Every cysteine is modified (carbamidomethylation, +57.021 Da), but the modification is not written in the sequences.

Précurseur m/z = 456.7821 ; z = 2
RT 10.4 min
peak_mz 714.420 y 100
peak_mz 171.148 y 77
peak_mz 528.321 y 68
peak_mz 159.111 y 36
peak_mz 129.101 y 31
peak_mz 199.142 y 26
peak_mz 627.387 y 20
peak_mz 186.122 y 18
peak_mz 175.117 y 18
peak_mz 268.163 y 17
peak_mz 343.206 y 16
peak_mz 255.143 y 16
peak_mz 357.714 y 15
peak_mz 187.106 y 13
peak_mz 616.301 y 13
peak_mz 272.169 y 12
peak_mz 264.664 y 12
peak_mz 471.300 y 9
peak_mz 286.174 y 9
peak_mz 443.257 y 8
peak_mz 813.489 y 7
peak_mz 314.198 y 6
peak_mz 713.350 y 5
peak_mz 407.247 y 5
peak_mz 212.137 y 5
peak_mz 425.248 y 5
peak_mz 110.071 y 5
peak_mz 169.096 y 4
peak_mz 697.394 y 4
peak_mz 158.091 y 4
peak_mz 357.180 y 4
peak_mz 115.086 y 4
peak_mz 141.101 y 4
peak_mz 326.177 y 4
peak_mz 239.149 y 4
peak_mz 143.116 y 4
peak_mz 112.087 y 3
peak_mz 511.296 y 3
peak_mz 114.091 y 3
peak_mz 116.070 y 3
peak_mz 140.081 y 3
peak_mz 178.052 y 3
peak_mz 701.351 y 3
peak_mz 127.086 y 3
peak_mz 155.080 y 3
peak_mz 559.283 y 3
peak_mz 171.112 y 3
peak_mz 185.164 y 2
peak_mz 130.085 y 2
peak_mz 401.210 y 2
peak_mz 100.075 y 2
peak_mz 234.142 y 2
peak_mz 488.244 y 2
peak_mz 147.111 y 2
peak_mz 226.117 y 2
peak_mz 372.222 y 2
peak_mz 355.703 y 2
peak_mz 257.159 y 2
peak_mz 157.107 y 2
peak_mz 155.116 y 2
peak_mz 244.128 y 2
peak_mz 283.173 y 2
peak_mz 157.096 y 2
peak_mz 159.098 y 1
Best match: VVSVGKAPR
Match confidence: confident, 99%
Could also be: none
Mods: none
Formula: C40H73N13O11
Precursor error: -6.1 ppm
Explained intensity: 84%
Bond coverage: 8 of 8
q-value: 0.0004
Protein: Exopolysaccharide phosphotransferase SCO2594 (SCO2594, Q9L1I2)
Protein's organism: Streptomyces coelicolor
Order taken from the database: none
Peaks accounted for: 112.087 -> imm(R-NH3), 129.101 -> internal VG-CO, 141.101 -> internal AP-CO, 157.096 -> internal VG, 157.107 -> y1-H2O, 158.091 -> y1-NH3, 159.111 -> internal VS-CO, 169.096 -> internal AP, 171.148 -> a2, 175.117 -> y1, 186.122 -> internal GK, 187.106 -> internal VS, 199.142 -> b2, 226.117 -> internal SVG-H2O, 244.128 -> internal SVG, 255.143 -> y2-NH3, 257.159 -> internal GKA, 264.664 -> y5 2+, 268.163 -> b3-H2O, 272.169 -> y2, 286.174 -> b3, 314.198 -> y6 2+, 326.177 -> y3-NH3, 343.206 -> y3, 357.714 -> y7 2+, 372.222 -> internal SVGK, 407.247 -> y8 2+, 471.300 -> y4, 511.296 -> y5-NH3, 528.321 -> y5, 627.387 -> y6, 697.394 -> y7-NH3, 714.420 -> y7, 813.489 -> y8

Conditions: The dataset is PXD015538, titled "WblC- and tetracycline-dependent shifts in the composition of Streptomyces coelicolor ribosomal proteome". Source organism: Streptomyces coelicolor A3(2). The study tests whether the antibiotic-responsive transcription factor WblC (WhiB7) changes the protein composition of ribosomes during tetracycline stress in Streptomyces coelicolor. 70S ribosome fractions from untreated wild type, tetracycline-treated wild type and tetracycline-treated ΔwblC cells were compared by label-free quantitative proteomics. The sample: strain: A3(2); material: 70S ribosome fraction; genotype: wblC deletion mutant; treatment: tetracycline; dose: 0.25 µg/ml; time: 2 h. Protease: trypsin. Instrument: Q Exactive (fragmentation by HCD).